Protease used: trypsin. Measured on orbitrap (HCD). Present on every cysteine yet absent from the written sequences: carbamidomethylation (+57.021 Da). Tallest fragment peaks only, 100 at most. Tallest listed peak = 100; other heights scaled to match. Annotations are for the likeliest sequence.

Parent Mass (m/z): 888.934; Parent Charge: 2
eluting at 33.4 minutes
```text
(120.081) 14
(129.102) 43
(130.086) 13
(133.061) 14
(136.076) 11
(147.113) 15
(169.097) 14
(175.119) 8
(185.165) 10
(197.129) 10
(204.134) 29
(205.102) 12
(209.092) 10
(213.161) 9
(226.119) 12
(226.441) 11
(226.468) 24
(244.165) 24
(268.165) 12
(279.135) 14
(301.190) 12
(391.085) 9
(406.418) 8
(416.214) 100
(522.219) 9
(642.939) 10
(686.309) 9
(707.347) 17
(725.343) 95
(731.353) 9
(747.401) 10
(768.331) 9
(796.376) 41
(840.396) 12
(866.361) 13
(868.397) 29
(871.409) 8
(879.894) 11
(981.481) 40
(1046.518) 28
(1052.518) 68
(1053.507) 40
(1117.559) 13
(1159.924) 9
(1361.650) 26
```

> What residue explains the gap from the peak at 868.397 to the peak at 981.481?
The spacing comes out at 113.084. That corresponds to leucine or isoleucine (L/I), residue mass 113.084.

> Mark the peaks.
147.113 [y_1]; 204.134 [y_2]; 416.214 [y_4]; 725.343 [y_7]; 796.376 [y_8]; 1046.518 [y_10]; 1117.559 [y_11]; 868.397 [b_8]; 981.481 [b_9]; 1052.518 [b_10]; 1361.650 [b_13]; 129.102 [y_1-H2O]; 130.086 [y_1-NH3]; 205.102 [a_2]; 169.097 [AP internal]; 522.219 [PPDPD internal]

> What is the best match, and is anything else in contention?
{"TMAENLAHIAPPDPDGK": "almost certain, 99%"}

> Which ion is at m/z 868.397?
m/z 868.397 is due to b_8, that is, the first 8 residues (TMAENLAH), charge 1+.

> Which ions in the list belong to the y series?
y1, y2, y4, y7, y8, y10 and y11.

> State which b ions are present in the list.
b8, b9, b10 and b13.